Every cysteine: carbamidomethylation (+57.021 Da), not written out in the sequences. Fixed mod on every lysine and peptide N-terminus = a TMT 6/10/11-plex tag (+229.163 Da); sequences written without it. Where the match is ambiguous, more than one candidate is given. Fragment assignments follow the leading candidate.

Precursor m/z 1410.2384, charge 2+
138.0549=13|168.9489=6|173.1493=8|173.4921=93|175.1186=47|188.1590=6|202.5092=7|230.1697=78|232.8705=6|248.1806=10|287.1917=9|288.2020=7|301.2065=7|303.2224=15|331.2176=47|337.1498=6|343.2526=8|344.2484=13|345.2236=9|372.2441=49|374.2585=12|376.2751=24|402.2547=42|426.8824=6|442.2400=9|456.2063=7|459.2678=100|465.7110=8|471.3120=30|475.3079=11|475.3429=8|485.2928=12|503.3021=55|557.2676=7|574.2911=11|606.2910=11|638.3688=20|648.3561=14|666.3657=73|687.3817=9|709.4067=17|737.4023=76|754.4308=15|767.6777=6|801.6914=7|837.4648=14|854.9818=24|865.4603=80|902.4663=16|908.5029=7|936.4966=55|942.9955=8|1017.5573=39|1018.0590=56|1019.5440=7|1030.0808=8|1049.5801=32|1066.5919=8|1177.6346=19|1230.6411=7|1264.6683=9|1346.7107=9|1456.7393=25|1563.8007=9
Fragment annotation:
y(1): 175.1186
y(2): 288.2020
y(3): 345.2236
y(4): 459.2678
y(5): 574.2911
y(6): 687.3817
y(8): 902.4663
y(11): 1230.6411
y(13): 1456.7393
b(1): 331.2176
b(2): 402.2547
b(3): 503.3021
b(4): 666.3657
b(5): 737.4023
b(6): 865.4603
b(7): 936.4966
b(8): 1049.5801
b(9): 1177.6346
b(10): 1264.6683
y(4)-NH3: 442.2400
y(5)-NH3: 557.2676
b(3)-H2O: 485.2928
b(4)-H2O: 648.3561
b(11)-NH3: 1346.7107
a(1): 303.2224
a(2): 374.2585
a(3): 475.3079
a(4): 638.3688
a(5): 709.4067
a(6): 837.4648
a(7): 908.5029
PETQ internal: 456.2063
whole tag: 230.1697
Peptide candidates:
  TATYAQALQSVPETQVSQLDNGLR (0.99)
Modifications: only the fixed ones; Formula: C118[13C]4H200N33[15N]O42; Calculated mass: 2818.4664 Da; Backbone bonds with an ion: 19 of 23; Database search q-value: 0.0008; Order not fixed by the main ion series: P12-E13, T14-V16, S17-Q18

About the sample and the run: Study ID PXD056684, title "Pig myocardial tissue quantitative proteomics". The sample comes from Sus scrofa domesticus. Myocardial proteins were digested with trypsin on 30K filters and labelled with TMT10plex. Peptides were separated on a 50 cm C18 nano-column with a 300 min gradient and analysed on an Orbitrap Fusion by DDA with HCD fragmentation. The protein sample was treated with trypsin for digestion. Fragment spectra were generated by HCD and measured on Orbitrap Fusion.